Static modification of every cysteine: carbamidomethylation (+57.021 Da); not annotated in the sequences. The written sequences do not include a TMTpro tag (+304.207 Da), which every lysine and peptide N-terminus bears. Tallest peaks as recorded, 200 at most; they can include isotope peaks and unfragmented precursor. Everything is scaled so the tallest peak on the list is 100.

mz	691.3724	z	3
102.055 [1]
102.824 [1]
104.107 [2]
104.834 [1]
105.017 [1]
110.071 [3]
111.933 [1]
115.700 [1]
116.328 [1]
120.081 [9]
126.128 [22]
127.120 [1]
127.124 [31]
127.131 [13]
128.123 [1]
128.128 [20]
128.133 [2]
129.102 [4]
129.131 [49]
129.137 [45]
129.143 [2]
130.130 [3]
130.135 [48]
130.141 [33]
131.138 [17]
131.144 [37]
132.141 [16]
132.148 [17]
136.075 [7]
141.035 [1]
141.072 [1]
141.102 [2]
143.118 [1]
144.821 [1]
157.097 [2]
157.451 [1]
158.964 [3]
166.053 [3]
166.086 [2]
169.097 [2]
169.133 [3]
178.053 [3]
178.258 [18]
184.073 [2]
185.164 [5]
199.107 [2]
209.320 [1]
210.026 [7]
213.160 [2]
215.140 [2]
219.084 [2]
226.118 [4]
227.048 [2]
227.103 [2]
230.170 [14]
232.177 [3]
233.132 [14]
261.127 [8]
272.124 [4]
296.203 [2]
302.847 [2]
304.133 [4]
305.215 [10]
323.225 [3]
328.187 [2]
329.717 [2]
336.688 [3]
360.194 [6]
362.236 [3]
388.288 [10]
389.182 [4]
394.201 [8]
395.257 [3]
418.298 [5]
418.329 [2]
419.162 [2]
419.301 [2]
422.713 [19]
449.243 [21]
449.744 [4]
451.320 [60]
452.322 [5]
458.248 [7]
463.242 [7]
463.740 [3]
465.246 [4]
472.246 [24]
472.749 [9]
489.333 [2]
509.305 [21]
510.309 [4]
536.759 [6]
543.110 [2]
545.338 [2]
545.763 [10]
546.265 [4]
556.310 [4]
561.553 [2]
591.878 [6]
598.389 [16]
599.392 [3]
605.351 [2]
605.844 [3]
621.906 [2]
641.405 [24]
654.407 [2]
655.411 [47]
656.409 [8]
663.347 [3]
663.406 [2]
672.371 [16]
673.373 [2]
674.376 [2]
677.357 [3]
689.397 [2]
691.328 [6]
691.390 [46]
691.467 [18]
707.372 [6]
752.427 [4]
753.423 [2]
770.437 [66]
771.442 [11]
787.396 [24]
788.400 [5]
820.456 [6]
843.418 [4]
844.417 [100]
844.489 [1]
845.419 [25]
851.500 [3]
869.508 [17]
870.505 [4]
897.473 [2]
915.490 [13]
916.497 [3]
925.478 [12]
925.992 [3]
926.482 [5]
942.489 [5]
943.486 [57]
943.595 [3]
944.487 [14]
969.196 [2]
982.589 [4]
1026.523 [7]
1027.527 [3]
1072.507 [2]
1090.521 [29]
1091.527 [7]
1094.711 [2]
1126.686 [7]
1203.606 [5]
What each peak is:
451.320: y1 +K
598.389: y2 +F
655.411: y3 +G
770.437: y4 +D
869.508: y5 +V
982.589: y6 +L
362.236: b1 +G
509.305: b2 +F
672.371: b3 +Y
787.396: b4 +D
844.417: b5 +G
943.486: b6 +V
1090.521: b7 +M[+15.9949]
1203.606: b8 +L
752.427: y4-18
851.500: y5-18
556.310: y7-18^2
605.844: y8-18^2
925.478: b6-18
1026.523: b7-64
1072.507: b7-18
915.490: a6
129.102: internal-GV-28
157.097: internal-GV
185.164: internal-LV-28
213.160: internal-LV
233.132: internal-M[+15.9949]L-28
261.127: internal-M[+15.9949]L
272.124: internal-DGV
304.133: internal-GVM[+15.9949]
328.187: internal-LVD
360.194: internal-VM[+15.9949]L
419.162: internal-DGVM[+15.9949]
120.081: F immonium
136.075: Y immonium
305.215: whole tag
126.128: tag reporter
127.120: tag reporter
127.124: tag reporter
127.131: tag reporter
128.123: tag reporter
128.128: tag reporter
128.133: tag reporter
129.131: tag reporter
129.137: tag reporter
129.143: tag reporter
130.130: tag reporter
130.135: tag reporter
130.141: tag reporter
131.138: tag reporter
131.144: tag reporter
132.141: tag reporter
132.148: tag reporter
452.322: y1 isotope
510.309: b2 isotope
599.392: y2 isotope
656.409: y3 isotope
673.373: b3 isotope
753.423: y4-18 isotope
771.442: y4 isotope
788.400: b4 isotope
845.419: b5 isotope
870.505: y5 isotope
916.497: a6 isotope
926.482: b6-18 isotope
944.487: b6 isotope
1027.527: b7-64 isotope
1091.527: b7 isotope
Proposed sequence: GFYDGVM[+15.9949]LVDGFK
Certainty: 99%
Mods: oxidation on M7
Elemental formula: C84[13C]14H148N16[15N]4O26S
Share of listed intensity explained: 71%
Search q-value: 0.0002
Protein: Leucine--tRNA ligase, cytoplasmic (Lars1, Q8BMJ2)
Position in protein: 473-485
Organism: Mus musculus
Neutral mass: 2071.095 Da
Order not shown by the fragments: none

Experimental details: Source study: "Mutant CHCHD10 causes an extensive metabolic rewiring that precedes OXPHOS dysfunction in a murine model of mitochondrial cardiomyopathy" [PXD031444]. organism=Mus musculus. Recorded for this sample: material: heart. Proteins were subjected to digestion with trypsin. Acquisition: HCD on Orbitrap Fusion Lumos.